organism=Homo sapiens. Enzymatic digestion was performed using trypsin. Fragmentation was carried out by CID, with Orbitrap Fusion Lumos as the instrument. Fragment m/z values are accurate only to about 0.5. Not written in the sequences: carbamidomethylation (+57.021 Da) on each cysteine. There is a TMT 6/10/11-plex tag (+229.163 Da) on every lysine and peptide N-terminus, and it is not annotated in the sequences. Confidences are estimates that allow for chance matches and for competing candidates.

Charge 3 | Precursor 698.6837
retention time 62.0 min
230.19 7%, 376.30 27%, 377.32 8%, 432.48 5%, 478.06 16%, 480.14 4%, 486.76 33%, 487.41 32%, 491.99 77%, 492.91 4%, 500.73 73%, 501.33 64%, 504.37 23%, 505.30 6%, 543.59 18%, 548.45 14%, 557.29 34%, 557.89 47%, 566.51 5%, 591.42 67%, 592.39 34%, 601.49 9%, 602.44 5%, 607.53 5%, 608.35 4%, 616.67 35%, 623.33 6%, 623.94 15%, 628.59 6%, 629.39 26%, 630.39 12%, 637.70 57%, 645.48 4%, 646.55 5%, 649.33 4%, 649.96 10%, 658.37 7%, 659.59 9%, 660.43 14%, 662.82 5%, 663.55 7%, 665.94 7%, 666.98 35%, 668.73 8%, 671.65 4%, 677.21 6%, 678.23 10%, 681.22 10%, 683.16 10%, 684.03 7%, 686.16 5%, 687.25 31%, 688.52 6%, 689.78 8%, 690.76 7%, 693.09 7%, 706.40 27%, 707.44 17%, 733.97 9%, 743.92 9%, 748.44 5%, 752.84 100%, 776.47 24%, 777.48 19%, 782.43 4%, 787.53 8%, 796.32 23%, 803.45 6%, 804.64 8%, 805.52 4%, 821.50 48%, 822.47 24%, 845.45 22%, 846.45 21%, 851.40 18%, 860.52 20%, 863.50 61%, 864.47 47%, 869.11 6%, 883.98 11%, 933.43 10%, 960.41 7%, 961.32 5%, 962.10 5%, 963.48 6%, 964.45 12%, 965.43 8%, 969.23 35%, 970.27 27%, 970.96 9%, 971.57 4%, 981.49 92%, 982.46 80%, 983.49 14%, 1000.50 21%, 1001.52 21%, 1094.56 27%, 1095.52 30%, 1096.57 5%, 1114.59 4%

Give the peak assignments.
376.30 [y1 +K], 504.37 [y2 +Q], 591.42 [y3 +S], 706.40 [y4 +D], 821.50 [y5 +D], 981.49 [y6 +C], 1094.56 [y7 +L], 616.67 [y8^2 +H], 629.39 [b4], 776.47 [b5 +F], 863.50 [b6 +S], 1000.50 [b7 +H], 500.73 [b7^2], 557.29 [b8^2 +L], 637.70 [b9^2 +C], 752.84 [b11^2 +DD], 688.52 [y4-H2O], 803.45 [y5-H2O], 963.48 [y6-H2O], 964.45 [y6-NH3], 845.45 [b6-H2O], 748.44 [a5], 377.32 [y1 iso1], 505.30 [y2 iso1], 592.39 [y3 iso1], 630.39 [b4 iso1], 822.47 [y5 iso1], 965.43 [y6-NH3 iso1]

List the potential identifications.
{"VGNEFSHLCDDSQK": 0.99}

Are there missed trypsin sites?
No missed sites.